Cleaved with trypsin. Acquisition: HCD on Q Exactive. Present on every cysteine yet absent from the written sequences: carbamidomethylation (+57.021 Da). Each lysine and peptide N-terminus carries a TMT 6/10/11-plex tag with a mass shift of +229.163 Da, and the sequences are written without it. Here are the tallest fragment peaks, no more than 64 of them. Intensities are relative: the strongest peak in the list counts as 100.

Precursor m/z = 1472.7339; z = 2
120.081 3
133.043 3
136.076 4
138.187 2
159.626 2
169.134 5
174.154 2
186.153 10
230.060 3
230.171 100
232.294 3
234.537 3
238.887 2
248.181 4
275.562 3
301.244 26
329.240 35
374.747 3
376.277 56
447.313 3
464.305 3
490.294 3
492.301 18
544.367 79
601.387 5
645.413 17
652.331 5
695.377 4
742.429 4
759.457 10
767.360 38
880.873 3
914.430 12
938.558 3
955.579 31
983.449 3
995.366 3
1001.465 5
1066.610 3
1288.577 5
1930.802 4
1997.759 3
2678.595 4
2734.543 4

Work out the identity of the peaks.
376.28 (y1); 447.31 (y2); 544.37 (y3); 645.41 (y4); 759.46 (y5); 955.58 (y7); 329.24 (b1); 492.30 (b2); 652.33 (b3); 767.36 (b4); 914.43 (b5); 1001.47 (b6); 1288.58 (b9); 742.43 (y5-NH3); 938.56 (y7-NH3); 1066.61 (y8-NH3); 983.45 (b6-H2O); 301.24 (a1); 464.31 (a2); 120.08 (imm F); 133.04 (imm C(cam)); 136.08 (imm Y); 230.17 (whole tag)

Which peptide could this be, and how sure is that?
VYCDFSTGETCIQAQPVNTPAK
Chance of being right: 99%

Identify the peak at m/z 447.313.
Ion: y2. m/z: 447.313. Corresponds to the last 2 residues (AK), charge 1+.

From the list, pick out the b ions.
b1, b2, b3, b4, b5, b6 and b9.

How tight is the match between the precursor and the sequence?
Theory gives m/z 1472.7329; the error is then +0.7 ppm.